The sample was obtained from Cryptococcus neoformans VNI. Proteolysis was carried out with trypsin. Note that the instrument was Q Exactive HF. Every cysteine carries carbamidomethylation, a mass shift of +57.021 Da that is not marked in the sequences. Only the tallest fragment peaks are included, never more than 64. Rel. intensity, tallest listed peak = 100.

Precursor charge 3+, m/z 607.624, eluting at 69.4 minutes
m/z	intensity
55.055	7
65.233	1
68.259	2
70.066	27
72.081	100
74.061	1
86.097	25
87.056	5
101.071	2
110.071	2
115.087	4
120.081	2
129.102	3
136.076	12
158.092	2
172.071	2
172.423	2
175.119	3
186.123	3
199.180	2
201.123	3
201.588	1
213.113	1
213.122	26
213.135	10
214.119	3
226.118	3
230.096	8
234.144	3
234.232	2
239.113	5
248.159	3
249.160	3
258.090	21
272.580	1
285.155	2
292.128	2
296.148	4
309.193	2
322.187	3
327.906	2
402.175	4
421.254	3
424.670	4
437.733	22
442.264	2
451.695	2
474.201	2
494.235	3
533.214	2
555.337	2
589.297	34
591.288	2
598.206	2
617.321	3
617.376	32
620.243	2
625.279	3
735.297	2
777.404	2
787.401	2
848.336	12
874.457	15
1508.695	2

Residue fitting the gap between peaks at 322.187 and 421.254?
The interval measures 99.067 and matches valine (V), residue mass 99.068.

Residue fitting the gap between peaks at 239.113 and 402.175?
The interval measures 163.062 and matches tyrosine (Y), residue mass 163.063.

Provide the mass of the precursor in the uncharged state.
It is 1819.850 Da, since (m/z − 1.00728) × 3 gives that value.

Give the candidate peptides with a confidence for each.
{"THYMSGGNVPCPVVFR": "firm, 99%"}

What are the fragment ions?
imm P = 70.066, imm V = 72.081, a1 = 74.061, imm N = 87.056, imm H = 110.071, imm F = 120.081, imm Y = 136.076, y1-NH3 = 158.092, int GN = 172.071, y1 = 175.119, int NV-CO = 186.123, int NV = 214.119, int PC-CO = 230.096, b2 = 239.113, int PC = 258.090, y5++ = 309.193, y2 = 322.187, b3 = 402.175, y3 = 421.254, b8++ = 424.670, y7++ = 437.733, b9++ = 474.201, b4 = 533.214, y5 = 617.376, b5 = 620.243, y6 = 777.404, b8 = 848.336, y7 = 874.457

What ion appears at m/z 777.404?
You are looking at y6 at m/z 777.404, which corresponds to the last 6 residues (CPVVFR), charge 1+.